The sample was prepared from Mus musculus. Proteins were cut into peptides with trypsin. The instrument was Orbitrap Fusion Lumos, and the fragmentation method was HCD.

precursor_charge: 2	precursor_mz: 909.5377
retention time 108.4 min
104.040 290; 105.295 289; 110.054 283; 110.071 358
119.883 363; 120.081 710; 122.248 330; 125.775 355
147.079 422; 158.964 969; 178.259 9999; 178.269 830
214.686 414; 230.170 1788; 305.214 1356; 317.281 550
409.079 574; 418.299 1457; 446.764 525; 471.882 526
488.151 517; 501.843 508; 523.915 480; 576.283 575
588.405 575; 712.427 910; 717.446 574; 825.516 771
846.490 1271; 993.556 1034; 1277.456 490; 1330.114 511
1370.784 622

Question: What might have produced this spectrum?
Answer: [+304.2071]-IVAEEFLK[+304.2071]NF
Confidence in the match: secure, 99%

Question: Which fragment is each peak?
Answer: 120.08: Imm-F | 305.21: intact tag | 418.30: b1 | 588.41: b3 | 712.43: y3 | 717.45: b4 | 825.52: y4 | 846.49: b5 | 993.56: b6

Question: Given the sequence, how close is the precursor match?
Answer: Error in ppm: +1.3 (calculated m/z 909.5365).

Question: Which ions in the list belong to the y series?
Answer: y3 and y4.

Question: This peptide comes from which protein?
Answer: Actin-related protein 2/3 complex subunit 4 (Arpc4, P59999), residues 159 to 168.